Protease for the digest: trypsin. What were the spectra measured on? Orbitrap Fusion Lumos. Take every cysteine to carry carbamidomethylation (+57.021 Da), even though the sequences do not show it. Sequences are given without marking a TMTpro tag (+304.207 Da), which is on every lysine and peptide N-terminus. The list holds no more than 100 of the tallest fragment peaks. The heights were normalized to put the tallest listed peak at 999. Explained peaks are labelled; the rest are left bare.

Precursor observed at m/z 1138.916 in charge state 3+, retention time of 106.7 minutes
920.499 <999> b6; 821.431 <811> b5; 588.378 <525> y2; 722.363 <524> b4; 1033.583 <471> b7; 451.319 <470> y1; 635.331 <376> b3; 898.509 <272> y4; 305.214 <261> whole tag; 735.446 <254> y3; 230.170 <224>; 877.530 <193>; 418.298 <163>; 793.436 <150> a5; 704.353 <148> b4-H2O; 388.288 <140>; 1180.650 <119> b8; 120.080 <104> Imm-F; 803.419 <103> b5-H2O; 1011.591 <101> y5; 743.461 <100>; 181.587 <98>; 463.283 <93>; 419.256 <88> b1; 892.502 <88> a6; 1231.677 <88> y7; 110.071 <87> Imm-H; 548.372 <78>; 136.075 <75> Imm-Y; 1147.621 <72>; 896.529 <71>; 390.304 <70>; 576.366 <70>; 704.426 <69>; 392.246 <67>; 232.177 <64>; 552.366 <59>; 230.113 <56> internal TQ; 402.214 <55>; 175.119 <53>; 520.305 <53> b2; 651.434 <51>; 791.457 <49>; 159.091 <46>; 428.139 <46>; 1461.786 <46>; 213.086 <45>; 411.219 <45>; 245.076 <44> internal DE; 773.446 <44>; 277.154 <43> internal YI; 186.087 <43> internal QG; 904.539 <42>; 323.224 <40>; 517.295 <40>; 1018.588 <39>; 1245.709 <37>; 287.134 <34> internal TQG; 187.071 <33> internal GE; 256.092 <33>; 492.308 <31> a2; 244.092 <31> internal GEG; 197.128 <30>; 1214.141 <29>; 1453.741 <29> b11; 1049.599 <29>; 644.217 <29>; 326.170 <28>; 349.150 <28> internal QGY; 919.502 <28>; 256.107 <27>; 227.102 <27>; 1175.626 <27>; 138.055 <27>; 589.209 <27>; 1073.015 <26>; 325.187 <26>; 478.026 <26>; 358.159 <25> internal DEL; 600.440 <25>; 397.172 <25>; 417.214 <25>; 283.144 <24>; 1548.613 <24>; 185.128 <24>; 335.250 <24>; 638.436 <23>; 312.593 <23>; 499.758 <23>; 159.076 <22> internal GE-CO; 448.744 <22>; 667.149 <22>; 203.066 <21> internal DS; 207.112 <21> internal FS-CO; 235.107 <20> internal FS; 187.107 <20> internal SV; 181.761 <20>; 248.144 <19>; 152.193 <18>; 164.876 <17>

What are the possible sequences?
NTDSVVIFSGEGSDELTQGYIYFHK (99%)

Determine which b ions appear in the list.
b1, b2, b3, b4, b5, b6, b7, b8 and b11.

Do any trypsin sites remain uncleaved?
No site was missed.